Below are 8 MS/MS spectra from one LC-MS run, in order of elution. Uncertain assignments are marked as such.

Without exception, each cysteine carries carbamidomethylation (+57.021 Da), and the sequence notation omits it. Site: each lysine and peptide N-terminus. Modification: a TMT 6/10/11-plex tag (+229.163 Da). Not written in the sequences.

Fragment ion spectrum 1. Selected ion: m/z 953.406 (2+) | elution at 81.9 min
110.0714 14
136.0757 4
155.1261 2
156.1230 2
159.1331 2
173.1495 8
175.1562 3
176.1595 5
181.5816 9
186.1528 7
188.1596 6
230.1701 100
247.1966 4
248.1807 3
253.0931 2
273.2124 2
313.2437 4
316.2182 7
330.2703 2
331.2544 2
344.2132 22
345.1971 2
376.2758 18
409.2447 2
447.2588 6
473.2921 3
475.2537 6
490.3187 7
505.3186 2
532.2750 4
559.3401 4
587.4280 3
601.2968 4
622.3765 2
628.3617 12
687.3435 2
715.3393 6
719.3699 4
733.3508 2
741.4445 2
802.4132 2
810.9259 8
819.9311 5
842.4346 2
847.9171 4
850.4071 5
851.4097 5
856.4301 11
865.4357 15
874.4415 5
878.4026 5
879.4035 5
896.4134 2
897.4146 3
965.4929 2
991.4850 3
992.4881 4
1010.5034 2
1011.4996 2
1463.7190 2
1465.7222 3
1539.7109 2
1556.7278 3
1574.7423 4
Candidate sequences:
#1 NMGS[+79.9663]NYICS[+79.9663]NK: high, 99%
PTMs: phosphorylation on S4 and phosphorylation on S9
Bond coverage: 5 of 10
Organism: Plasmodium falciparum
Ions assigned: y1 at 376.2758; y2 at 490.3187; b1 at 344.2132; b2 at 475.2537; b3 at 532.2750; y2-NH3 at 473.2921; y3-H3PO4 at 559.3401; y4-H3PO4 at 719.3699; b4-H3PO4 at 601.2968; b5-H3PO4 at 715.3393; b6-H3PO4 at 878.4026; b7-H3PO4 at 991.4850; a1 at 316.2182; a2 at 447.2588; Y immonium at 136.0757; intact tag at 230.1701; b6-H3PO4 M+1 at 879.4035

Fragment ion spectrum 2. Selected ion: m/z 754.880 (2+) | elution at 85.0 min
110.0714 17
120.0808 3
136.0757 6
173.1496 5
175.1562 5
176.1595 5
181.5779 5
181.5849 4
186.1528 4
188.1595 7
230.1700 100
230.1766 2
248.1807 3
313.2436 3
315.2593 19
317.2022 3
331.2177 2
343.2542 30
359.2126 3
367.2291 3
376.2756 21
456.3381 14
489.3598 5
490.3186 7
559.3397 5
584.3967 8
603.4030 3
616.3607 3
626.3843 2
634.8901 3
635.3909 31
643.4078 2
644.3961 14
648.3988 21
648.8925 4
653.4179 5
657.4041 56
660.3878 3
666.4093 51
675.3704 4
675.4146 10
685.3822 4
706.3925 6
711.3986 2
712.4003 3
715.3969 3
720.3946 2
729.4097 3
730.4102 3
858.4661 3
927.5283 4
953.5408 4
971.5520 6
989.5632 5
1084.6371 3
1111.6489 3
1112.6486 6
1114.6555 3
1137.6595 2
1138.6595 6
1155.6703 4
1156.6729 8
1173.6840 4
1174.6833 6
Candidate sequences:
#1 ILQS[+79.9663]TS[+79.9663]NK: fairly high, 85%
#2 ILQS[+79.9663]T[+79.9663]SNK: very low, 10%
The site of the modification is ambiguous.
PTMs: phosphorylation on S4 and phosphorylation on S6
Bond coverage: 5 of 7
Organism: Plasmodium falciparum
Ions assigned (first sequence): y1 at 376.2756; y2 at 490.3186; b1 at 343.2542; b2 at 456.3381; b3 at 584.3967; y3-H3PO4 at 559.3397; y4-H3PO4 at 660.3878; b4-H3PO4 at 653.4179; a1 at 315.2593; intact tag at 230.1700

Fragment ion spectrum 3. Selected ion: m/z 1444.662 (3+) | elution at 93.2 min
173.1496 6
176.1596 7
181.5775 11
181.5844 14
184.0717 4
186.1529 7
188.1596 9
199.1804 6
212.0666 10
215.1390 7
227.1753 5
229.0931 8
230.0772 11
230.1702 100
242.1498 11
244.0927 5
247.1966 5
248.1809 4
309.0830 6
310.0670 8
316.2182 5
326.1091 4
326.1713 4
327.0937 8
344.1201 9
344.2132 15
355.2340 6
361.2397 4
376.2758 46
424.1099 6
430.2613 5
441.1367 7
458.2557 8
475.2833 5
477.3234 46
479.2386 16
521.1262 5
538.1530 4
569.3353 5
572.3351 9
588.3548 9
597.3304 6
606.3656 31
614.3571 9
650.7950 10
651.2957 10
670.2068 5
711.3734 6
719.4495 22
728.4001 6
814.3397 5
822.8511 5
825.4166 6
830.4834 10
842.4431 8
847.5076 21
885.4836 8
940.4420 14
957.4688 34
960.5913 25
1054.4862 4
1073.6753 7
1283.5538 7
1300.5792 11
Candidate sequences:
#1 NNRNNDNNDNNDNNDNNDNNDNEETLIIQIETK: fairly high, 90%
PTMs: only the fixed ones
Bond coverage: 14 of 32
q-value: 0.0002
Organism: Plasmodium falciparum
Ions assigned: y1 at 376.2758; y2 at 477.3234; y3 at 606.3656; y4 at 719.4495; y5 at 847.5076; y6 at 960.5913; y7 at 1073.6753; b1 at 344.2132; b2 at 458.2557; b3 at 614.3571; b4 at 728.4001; b5 at 842.4431; b6 at 957.4688; b6²⁺ at 479.2386; b9 at 1300.5792; b9²⁺ at 650.7950; y3-H2O at 588.3548; b3-NH3 at 597.3304; b4-NH3 at 711.3734; b5-NH3 at 825.4166; b6-NH3 at 940.4420; b7-NH3 at 1054.4862; b9-NH3 at 1283.5538; a1 at 316.2182; a2 at 430.2613; int(LI-CO) at 199.1804; int(TL) at 215.1390; int(LI) at 227.1753; int(NN) at 229.0931; int(ND) at 230.0772; int(IQ) at 242.1498; int(NE) at 244.0927; int(NND) at 344.1201; int(IIQ) at 355.2340; intact tag at 230.1702; b9²⁺ M+1 at 651.2957

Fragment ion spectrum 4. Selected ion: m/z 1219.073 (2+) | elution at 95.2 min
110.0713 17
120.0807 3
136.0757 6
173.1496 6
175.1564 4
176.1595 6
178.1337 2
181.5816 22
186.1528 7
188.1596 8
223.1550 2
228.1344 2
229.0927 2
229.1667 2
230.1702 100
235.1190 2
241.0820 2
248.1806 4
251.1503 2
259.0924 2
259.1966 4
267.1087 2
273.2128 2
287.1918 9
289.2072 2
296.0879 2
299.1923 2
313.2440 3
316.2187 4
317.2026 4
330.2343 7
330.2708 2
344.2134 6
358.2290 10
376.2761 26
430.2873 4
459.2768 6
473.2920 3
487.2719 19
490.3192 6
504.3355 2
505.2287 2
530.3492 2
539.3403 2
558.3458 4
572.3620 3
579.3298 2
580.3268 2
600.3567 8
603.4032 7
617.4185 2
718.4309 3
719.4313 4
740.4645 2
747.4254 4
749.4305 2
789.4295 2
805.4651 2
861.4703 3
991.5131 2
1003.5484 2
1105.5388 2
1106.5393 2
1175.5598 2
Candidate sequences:
#1 GAELFNEDS[+79.9663]VNM[+15.9949]SDINK: fairly high, 95%
PTMs: phosphorylation on S9 and oxidation on M12
Bond coverage: 12 of 16
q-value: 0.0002
Organism: Plasmodium falciparum
Ions assigned: y1 at 376.2761; y2 at 490.3192; y3 at 603.4032; y4 at 718.4309; y5 at 805.4651; b1 at 287.1918; b2 at 358.2290; b3 at 487.2719; b4 at 600.3567; b5 at 747.4254; b6 at 861.4703; b8 at 1105.5388; y2-NH3 at 473.2920; a1 at 259.1966; a2 at 330.2343; a3 at 459.2768; a4 at 572.3620; a5 at 719.4313; F immonium at 120.0807; intact tag at 230.1702

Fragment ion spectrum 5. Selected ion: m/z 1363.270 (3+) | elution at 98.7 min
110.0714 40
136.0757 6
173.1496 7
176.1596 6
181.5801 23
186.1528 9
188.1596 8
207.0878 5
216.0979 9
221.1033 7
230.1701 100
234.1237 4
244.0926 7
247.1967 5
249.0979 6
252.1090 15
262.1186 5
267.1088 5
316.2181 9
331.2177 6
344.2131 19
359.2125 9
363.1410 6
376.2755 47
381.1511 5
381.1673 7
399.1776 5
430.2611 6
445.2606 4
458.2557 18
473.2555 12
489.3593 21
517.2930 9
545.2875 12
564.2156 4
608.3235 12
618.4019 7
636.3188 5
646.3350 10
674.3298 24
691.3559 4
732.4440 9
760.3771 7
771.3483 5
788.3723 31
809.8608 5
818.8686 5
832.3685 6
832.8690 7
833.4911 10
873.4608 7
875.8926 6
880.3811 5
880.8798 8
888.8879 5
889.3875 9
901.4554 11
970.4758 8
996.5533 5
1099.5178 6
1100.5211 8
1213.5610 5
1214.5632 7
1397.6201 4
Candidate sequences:
#1 NNSENIS[+79.9663]ENS[+79.9663]NEHNFIVSNENTNTYTNELK: very low, 35%
#2 NNSENIS[+79.9663]ENSNEHNFIVS[+79.9663]NENTNTYTNELK: very low, 30%
#3 NNSENIS[+79.9663]ENSNEHNFIVSNENT[+79.9663]NTYTNELK: very low, 15%
#4 NNSENIS[+79.9663]ENSNEHNFIVSNENTNT[+79.9663]YTNELK: very low, 10%
The site of the modification is ambiguous.
Organism: Plasmodium falciparum
Ions assigned (first sequence): y1 at 376.2755; y2 at 489.3593; y3 at 618.4019; y4 at 732.4440; y5 at 833.4911; y6 at 996.5533; b1 at 344.2131; b2 at 458.2557; b3 at 545.2875; b4 at 674.3298; b5 at 788.3723; b6 at 901.4554; b5-NH3 at 771.3483; b7-H3PO4 at 970.4758; b8-H3PO4 at 1099.5178; b9-H3PO4 at 1213.5610; a1 at 316.2181; a2 at 430.2611; a3 at 517.2930; a4 at 646.3350; a5 at 760.3771; a6 at 873.4608; int(NT) at 216.0979; int(NF-CO) at 234.1237; int(EN) at 244.0926; int(EH-H2O) at 249.0979; int(HN) at 252.1090; int(NF) at 262.1186; int(EH) at 267.1088; int(NEH-H2O) at 363.1410; int(NEH) at 381.1511; int(HNF) at 399.1776; H immonium at 110.0714; Y immonium at 136.0757; intact tag at 230.1701; b8-H3PO4 M+1 at 1100.5211; b9-H3PO4 M+1 at 1214.5632

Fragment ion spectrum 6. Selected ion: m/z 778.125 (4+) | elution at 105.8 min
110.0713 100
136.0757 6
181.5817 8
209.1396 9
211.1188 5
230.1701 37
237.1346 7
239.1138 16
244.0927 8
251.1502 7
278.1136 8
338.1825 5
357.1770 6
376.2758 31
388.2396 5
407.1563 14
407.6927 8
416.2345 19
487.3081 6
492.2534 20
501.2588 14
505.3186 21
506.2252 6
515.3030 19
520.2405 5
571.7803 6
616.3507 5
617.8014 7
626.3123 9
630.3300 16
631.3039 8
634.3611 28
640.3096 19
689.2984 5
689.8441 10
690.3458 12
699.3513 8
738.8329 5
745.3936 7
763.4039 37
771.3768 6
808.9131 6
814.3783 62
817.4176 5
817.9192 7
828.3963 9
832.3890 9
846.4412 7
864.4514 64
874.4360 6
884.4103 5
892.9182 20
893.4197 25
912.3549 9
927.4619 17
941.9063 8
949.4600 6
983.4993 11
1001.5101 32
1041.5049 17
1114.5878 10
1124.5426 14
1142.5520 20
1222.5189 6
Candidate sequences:
#1 GEVDS[+79.9663]DINTHVYNEIIHTEEEK: high, 99%
PTMs: phosphorylation on S5
Bond coverage: 14 of 21
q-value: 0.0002
Organism: Plasmodium falciparum
Ions assigned: y1 at 376.2758; y2 at 505.3186; y3 at 634.3611; y4 at 763.4039; y5 at 864.4514; y6 at 1001.5101; y6²⁺ at 501.2588; y7 at 1114.5878; y11²⁺ at 817.4176; b2 at 416.2345; b3 at 515.3030; b4 at 630.3300; b6 at 912.3549; b10²⁺ at 689.2984; b11²⁺ at 738.8329; b14²⁺ at 941.9063; y3-H2O at 616.3507; y4-H2O at 745.3936; y5-H2O at 846.4412; y6-H2O at 983.4993; y6-H2O²⁺ at 492.2534; b5-H3PO4 at 699.3513; b6-H3PO4 at 814.3783; b7-H3PO4 at 927.4619; b8-H3PO4 at 1041.5049; b9-H3PO4 at 1142.5520; b9-H2O at 1222.5189; b10-H3PO4²⁺ at 640.3096; b11-H3PO4²⁺ at 689.8441; b12-H3PO4²⁺ at 771.3768; b13-H3PO4²⁺ at 828.3963; b14-H3PO4²⁺ at 892.9182; b15-H3PO4²⁺ at 949.4600; a2 at 388.2396; a3 at 487.3081; int(HV-CO) at 209.1396; int(TH-CO) at 211.1188; int(HV) at 237.1346; int(TH) at 239.1138; int(NE) at 244.0927; int(IH) at 251.1502; int(YN) at 278.1136; int(THV) at 338.1825; int(NEI) at 357.1770; int(YNE) at 407.1563; int(VYNE) at 506.2252; int(YNEI) at 520.2405; H immonium at 110.0713; Y immonium at 136.0757; intact tag at 230.1701; b11-H3PO4²⁺ M+1 at 690.3458; y11²⁺ M+1 at 817.9192; b14-H3PO4²⁺ M+1 at 893.4197

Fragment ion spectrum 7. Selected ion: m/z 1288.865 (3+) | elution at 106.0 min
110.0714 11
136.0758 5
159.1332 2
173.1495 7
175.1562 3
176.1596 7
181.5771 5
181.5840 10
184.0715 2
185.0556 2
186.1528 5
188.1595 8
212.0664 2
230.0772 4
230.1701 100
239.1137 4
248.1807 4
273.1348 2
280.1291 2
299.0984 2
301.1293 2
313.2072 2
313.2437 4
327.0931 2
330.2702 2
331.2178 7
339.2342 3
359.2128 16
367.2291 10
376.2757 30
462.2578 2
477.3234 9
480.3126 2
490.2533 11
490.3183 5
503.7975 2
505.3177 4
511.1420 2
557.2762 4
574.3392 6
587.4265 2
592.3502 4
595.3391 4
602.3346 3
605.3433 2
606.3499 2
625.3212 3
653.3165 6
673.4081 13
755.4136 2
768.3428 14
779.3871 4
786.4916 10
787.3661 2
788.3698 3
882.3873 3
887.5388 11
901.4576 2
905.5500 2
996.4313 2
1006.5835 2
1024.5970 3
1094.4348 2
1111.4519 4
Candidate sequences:
#1 EMYDNNDNNDNINSNDDICY[+79.9663]HTLVS[+79.9663]EK: low, 55%
#2 EMYDNNDNNDNINS[+79.9663]NDDICYHTLVS[+79.9663]EK: low, 40%
The site of the modification is ambiguous.
Organism: Plasmodium falciparum
Ions assigned (first sequence): y1 at 376.2757; y2 at 505.3177; b1 at 359.2128; b2 at 490.2533; b3 at 653.3165; b4 at 768.3428; b5 at 882.3873; b6 at 996.4313; b7 at 1111.4519; y3-H3PO4 at 574.3392; y4-H3PO4 at 673.4081; y5-H3PO4 at 786.4916; y6-H3PO4 at 887.5388; y7-H3PO4 at 1024.5970; b7-NH3 at 1094.4348; a1 at 331.2178; a2 at 462.2578; a3 at 625.3212; H immonium at 110.0714; Y immonium at 136.0758; intact tag at 230.1701

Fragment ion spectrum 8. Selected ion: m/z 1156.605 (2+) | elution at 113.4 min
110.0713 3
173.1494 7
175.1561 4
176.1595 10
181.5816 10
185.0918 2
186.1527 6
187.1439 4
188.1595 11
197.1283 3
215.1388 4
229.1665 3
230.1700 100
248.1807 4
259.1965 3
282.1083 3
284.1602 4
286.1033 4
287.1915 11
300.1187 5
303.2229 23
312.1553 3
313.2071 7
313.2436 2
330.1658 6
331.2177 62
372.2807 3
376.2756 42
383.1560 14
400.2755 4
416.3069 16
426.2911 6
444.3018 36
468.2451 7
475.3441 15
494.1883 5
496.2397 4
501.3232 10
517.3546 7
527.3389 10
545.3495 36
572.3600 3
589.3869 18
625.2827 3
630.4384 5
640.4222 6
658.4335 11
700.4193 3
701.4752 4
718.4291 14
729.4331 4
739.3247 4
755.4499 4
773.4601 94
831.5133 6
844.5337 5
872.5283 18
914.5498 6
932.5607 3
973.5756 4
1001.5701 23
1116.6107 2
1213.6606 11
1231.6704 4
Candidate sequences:
#1 TITLDVEPS[+79.9663]DTIENVK: fairly high, 90%
#2 TITLDVEPSDT[+79.9663]IENVK: very low, 10%
The site of the modification is ambiguous.
PTMs: phosphorylation on S9
Bond coverage: 13 of 15
Ions assigned (first sequence): y1 at 376.2756; y2 at 475.3441; y3 at 589.3869; y4 at 718.4291; y5 at 831.5133; y6 at 932.5607; b1 at 331.2177; b2 at 444.3018; b3 at 545.3495; b4 at 658.4335; b5 at 773.4601; b6 at 872.5283; b7 at 1001.5701; y3-NH3 at 572.3600; y4-H2O at 700.4193; y6-H2O at 914.5498; y8-H3PO4 at 1116.6107; y9-H3PO4 at 1213.6606; b2-H2O at 426.2911; b3-H2O at 527.3389; b4-H2O at 640.4222; b5-H2O at 755.4499; a1 at 303.2229; a2 at 416.3069; a3 at 517.3546; a4 at 630.4384; a6 at 844.5337; a7 at 973.5756; int(IT-CO) at 187.1439; int(IT-H2O) at 197.1283; int(IT) at 215.1388; int(TLD-H2O) at 312.1553; int(TLD) at 330.1658; intact tag at 230.1700

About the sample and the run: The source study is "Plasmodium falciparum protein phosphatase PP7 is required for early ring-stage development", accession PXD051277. The analysed material came from Plasmodium falciparum 3D7. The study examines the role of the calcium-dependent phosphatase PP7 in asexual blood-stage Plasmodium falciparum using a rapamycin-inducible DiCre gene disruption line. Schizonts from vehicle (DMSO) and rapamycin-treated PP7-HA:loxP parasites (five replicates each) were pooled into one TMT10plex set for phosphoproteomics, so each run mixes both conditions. Sample details: strain: 3D7 DiCre PP7-HA:loxP; material: schizonts (saponin-lysed parasite pellet); medium: RPMI 1640 with Albumax II in human erythrocytes; extract: SMOAC phosphopeptide enrichment, basic reversed-phase fractionation; tmt channels: vehicle (DMSO) vs rapamycin-induced PP7 disruption, 5 each; fraction: fraction 4. For digestion, trypsin was used. Instrument and fragmentation method: Orbitrap Eclipse, HCD.